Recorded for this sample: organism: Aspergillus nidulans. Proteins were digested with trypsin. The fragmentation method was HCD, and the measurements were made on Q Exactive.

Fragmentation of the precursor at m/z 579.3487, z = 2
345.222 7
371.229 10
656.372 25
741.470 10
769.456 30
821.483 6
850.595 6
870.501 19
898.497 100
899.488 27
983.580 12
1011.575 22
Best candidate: RD[Carbamidomethyl]TLLLELK
How sure: likely
Neutral mass: 1156.683 Da
Assignments: 656.372: b5, 769.456: b6 +L, 898.497: b7 +E, 1011.575: b8 +L, 371.229: y3-H2O, 983.580: y8-H2O, 870.501: a7